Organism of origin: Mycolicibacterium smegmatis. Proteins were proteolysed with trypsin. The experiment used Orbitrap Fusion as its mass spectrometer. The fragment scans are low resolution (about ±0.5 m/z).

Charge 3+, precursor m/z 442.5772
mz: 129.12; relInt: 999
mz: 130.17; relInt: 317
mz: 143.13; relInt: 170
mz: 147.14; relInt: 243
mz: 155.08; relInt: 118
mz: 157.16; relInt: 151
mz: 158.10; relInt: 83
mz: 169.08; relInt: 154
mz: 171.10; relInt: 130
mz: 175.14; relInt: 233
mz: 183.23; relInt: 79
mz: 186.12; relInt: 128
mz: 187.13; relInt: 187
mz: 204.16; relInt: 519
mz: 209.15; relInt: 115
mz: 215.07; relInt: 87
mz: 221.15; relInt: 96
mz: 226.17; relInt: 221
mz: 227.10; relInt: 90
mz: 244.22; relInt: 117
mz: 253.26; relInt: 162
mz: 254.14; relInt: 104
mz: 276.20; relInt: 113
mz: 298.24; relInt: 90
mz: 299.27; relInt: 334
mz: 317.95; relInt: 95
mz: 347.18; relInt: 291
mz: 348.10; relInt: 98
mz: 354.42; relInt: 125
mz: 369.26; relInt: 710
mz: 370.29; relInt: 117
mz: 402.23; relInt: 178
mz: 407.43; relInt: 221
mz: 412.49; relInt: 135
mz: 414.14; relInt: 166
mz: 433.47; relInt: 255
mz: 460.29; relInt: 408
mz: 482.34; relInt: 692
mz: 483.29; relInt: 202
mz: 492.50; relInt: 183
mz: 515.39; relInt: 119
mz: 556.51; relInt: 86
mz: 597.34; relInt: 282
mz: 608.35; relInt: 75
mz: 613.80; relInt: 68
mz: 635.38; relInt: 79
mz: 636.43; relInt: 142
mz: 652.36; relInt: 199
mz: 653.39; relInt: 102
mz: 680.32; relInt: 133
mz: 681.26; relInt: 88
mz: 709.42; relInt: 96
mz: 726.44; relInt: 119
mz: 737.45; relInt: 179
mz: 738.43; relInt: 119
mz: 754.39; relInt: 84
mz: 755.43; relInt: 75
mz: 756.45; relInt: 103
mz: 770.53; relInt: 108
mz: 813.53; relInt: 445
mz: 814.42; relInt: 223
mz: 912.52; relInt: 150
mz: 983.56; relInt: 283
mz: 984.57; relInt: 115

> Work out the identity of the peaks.
175.14 is y1, 276.20 is y2, 347.18 is y3, 460.29 is y4, 597.34 is y5, 299.27 is y5 2+, 726.44 is y6, 813.53 is y7, 407.43 is y7 2+, 912.52 is y8, 983.56 is y9, 492.50 is y9 2+, 556.51 is y10 2+, 613.80 is y11 2+, 215.07 is b2, 414.14 is b4, 157.16 is y1-H2O, 187.13 is a2, 814.42 is y7 isotope, 984.57 is y9 isotope

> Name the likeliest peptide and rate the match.
* VDKAVSEHLATR: 99%

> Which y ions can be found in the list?
y1, y2, y3, y4, y5, y6, y7, y8, y9, y10 and y11.

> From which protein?
3-isopropylmalate dehydrogenase (leuB, I7G821), residues 311 to 322.

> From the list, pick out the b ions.
b2 and b4.